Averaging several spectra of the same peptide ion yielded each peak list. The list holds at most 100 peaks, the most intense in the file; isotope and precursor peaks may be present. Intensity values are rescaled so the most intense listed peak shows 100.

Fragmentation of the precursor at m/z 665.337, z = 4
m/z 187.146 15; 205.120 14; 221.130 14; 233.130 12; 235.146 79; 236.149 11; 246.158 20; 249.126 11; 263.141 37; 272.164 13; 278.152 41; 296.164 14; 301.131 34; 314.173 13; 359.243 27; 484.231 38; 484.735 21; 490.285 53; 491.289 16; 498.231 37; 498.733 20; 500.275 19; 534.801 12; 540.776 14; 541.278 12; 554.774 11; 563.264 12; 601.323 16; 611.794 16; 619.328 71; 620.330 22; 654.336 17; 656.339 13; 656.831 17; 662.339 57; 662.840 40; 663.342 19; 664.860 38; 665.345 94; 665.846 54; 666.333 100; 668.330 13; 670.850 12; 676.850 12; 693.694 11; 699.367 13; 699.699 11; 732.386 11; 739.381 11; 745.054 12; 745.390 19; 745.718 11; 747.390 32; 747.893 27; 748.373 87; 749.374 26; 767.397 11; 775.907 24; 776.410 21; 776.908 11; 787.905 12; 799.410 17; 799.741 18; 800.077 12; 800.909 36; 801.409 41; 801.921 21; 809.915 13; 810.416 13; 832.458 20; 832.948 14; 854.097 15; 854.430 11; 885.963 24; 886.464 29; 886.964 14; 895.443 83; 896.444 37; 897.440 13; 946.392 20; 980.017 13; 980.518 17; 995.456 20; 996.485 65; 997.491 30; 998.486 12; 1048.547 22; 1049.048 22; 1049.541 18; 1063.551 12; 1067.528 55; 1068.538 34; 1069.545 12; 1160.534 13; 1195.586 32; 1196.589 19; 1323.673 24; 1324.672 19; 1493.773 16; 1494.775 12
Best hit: VYYHHTGHIGGIKQATFEEMIAR [99%]
Modifications: none
Theoretical neutral mass: 2657.3173 Da
Intensity explained: 64%
Cleavages seen: 17 of 22
Taxon: Escherichia coli
Stretches of unproven order: V1-Y2, T6-H8, A22-R23
Peak identities: 665.345 precursor++++, 748.373 y6+, 895.443 y7+, 235.146 a2+, 619.328 y5+, 996.485 y8+, 662.339 y11++, 1067.528 y9+, 490.285 y4+, 662.840 y11++ isotope, 896.444 y7+ isotope, 263.141 b2+, 498.231 b8++, 301.131 int YH, 1068.538 y9+ isotope, 1195.586 y10+, 997.491 y8+ isotope, 359.243 y3+, 749.374 y6+ isotope, 775.907 y14++, 1323.673 y11+, 1048.547 y19++, 1049.048 y19++ isotope, 620.330 y5+ isotope, 776.410 y14++ isotope, 246.158 y2+, 832.458 y15++, 995.456 b8+, 498.733 b8++ isotope, 745.390 y20+++ isotope, 1196.589 y10+ isotope, 1324.672 y11+ isotope, 663.342 y11++ 2nd isotope, 799.741 y21+++ isotope, 1049.541 y19++ 2nd isotope, 980.518 y18++ isotope, 799.410 y21+++, 611.794 b11++, 491.289 y4+ isotope, 601.323 y5-H2O+, 832.948 y15++ isotope, 221.130 int TF-CO, 897.440 y7+ 2nd isotope, 980.017 y18++, 699.367 y19+++, 563.264 b4+, 800.077 y21+++ 2nd isotope, 787.905 b14-NH3++, 745.054 y20+++, 1069.545 y9+ 2nd isotope, 998.486 y8+ 2nd isotope, 745.718 y20+++ 2nd isotope, 732.386 b13++, 236.149 a2+ isotope, 554.774 b9++, 249.126 int TF, 776.908 y14++ 2nd isotope, 699.699 y19+++ isotope

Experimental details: The origin of the sample is Escherichia coli. Note that fragmentation was by HCD.